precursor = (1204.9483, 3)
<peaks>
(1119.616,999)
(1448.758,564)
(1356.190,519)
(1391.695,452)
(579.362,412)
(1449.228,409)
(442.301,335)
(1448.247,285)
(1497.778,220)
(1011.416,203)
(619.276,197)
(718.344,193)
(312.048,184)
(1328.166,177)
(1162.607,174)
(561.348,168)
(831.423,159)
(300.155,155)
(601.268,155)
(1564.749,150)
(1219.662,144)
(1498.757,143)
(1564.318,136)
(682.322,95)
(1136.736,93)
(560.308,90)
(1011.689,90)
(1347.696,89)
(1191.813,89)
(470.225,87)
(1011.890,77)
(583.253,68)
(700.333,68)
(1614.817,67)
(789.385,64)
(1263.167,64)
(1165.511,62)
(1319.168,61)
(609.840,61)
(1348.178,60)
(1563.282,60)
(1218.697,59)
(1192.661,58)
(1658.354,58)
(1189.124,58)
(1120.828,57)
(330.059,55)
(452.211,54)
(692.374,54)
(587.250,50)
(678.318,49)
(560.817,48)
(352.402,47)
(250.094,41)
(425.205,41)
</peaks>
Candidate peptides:
- DALSTMVLAGESDTGADRIYSLQVPAGSLDHPVVK | 0.90
Modified residues: none
Chemical formula: C156H254N42O54S
Theoretical neutral mass: 3611.8141 Da
Bond coverage: 11 of 34
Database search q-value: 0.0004
From protein: Carboxypeptidase Q (CCNA_02627, A0A0H3CB13)
Position in protein: 337-371
Fragment ions: 300.16 -> b3 | 442.30 -> y4 | 470.23 -> b5-H2O | 560.31 -> y11++ | 579.36 -> y5 | 601.27 -> b6-H2O | 609.84 -> y12++ | 619.28 -> b6 | 700.33 -> b7-H2O | 718.34 -> b7 | 831.42 -> b8 | 1119.62 -> y11 | 1218.70 -> y12 | 1263.17 -> y24++ | 1319.17 -> y25-NH3++ | 1347.70 -> y26-NH3++ | 1356.19 -> y26++ | 1391.70 -> y27++ | 1448.25 -> y28++ | 1448.76 -> y28++ M+1 | 1497.78 -> y29++ | 1563.28 -> y30++

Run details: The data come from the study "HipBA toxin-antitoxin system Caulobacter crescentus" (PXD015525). Biological source: Caulobacter vibrioides NA1000. Proteins were cut into peptides with trypsin. Instrument used: Q Exactive. Fragmentation used: HCD.